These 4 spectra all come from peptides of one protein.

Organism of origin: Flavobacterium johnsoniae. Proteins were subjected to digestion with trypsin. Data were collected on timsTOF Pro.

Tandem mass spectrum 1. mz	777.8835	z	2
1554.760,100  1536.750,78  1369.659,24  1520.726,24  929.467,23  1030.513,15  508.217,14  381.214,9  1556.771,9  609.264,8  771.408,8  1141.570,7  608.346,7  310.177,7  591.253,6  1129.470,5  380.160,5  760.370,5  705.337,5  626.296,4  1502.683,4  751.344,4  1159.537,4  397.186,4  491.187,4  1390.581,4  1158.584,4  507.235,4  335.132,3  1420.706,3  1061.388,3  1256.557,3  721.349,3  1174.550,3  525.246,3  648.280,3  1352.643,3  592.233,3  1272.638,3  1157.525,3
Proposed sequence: QGPNQTGTYNLAYK
Probability correct: 99%
Marked peaks:
m/z 1554.760: precursor
m/z 1369.659: y12
m/z 929.467: y8
m/z 1030.513: y9
m/z 508.217: b5-NH3
m/z 381.214: y3
m/z 609.264: b6-NH3
m/z 771.408: y6
m/z 1141.570: y10-NH3
m/z 608.346: y5
m/z 310.177: y2
m/z 380.160: b4-NH3
m/z 705.337: y13-NH3^2
m/z 626.296: b6
m/z 397.186: b4
m/z 1158.584: y10
m/z 507.235: b5-H2O
m/z 1174.550: b11
m/z 525.246: b5
m/z 1352.643: y12-NH3
m/z 1272.638: y11
m/z 1157.525: b11-NH3

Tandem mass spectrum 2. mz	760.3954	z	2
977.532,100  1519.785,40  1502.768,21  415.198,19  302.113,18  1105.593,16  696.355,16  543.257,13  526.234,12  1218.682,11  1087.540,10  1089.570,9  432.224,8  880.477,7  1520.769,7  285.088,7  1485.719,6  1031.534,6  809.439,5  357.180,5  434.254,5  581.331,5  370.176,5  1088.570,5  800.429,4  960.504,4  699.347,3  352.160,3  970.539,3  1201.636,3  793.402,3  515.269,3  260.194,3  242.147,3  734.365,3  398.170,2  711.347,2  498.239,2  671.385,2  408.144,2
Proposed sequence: WDIQPAIDFSSIK
Probability correct: 99%
Marked peaks:
m/z 977.532: y9
m/z 1519.785: precursor
m/z 415.198: b3
m/z 302.113: b2
m/z 1105.593: y10
m/z 696.355: y6
m/z 543.257: b4
m/z 526.234: b4-NH3
m/z 1218.682: y11
m/z 432.224: y8-NH3^2
m/z 880.477: y8
m/z 809.439: y7
m/z 357.180: internal DIQ
m/z 434.254: y4
m/z 581.331: y5
m/z 1088.570: y10-NH3
m/z 960.504: y9-NH3
m/z 1201.636: y11-NH3
m/z 260.194: y2
m/z 711.347: b6

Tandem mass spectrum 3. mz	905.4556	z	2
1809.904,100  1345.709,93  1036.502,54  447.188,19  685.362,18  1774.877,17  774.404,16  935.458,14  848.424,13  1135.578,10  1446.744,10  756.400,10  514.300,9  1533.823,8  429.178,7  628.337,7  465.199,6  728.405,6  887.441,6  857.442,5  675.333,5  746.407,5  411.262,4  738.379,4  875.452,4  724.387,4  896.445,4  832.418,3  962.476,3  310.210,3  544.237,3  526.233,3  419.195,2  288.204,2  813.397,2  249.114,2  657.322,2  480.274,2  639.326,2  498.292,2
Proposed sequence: EFSTPLVTSYGNPELR
Probability correct: 99%
Marked peaks:
m/z 1809.904: precursor
m/z 1345.709: y12
m/z 1036.502: y9
m/z 447.188: b4-H2O
m/z 685.362: y6
m/z 774.404: b7
m/z 935.458: y8
m/z 848.424: y7
m/z 1135.578: y10
m/z 1446.744: y13
m/z 756.400: b7-H2O
m/z 514.300: y4
m/z 628.337: y5
m/z 465.199: b4
m/z 857.442: b8-H2O
m/z 675.333: b6
m/z 746.407: a7
m/z 411.262: internal TPLV
m/z 875.452: b8
m/z 896.445: precursor-H2O^2
m/z 832.418: y15-NH3^2
m/z 962.476: b9
m/z 310.210: internal PLV
m/z 544.237: b5-H2O
m/z 288.204: y2
m/z 657.322: b6-H2O
m/z 498.292: internal PLVTS

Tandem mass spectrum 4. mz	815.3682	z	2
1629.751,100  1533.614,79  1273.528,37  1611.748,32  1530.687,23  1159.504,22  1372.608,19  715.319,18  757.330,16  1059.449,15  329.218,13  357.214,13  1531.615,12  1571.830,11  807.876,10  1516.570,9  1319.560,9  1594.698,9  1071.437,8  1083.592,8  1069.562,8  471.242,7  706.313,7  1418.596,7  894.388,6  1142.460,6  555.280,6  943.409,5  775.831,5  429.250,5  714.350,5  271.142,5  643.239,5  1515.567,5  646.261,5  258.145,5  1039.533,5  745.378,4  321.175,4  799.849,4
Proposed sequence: VTGVNTDDNGDFTFK
Probability correct: 99%
Marked peaks:
m/z 1629.751: precursor
m/z 1273.528: y11
m/z 1530.687: y14
m/z 1159.504: y10
m/z 1372.608: y12
m/z 715.319: y13^2
m/z 757.330: y14-NH3^2
m/z 329.218: a4
m/z 357.214: b4
m/z 1319.560: b13-NH3
m/z 1071.437: b11-NH3
m/z 706.313: y13-H2O^2
m/z 1142.460: y10-NH3
m/z 555.280: b6-NH3
m/z 943.409: y8
m/z 714.350: y6
m/z 271.142: internal GVN
m/z 258.145: b3

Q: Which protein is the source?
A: Outer membrane receptor for ferrienterochelin and colicins (SAMN05444388_103236, A0A1M5KW87).

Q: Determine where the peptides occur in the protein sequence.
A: VTGVNTDDNGDFTFK (52-66), QGPNQTGTYNLAYK (352-365), EFSTPLVTSYGNPELR (554-569), WDIQPAIDFSSIK (645-657).

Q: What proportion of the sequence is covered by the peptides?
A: The sequence coverage is 58 of 805 residues, equal to 7%.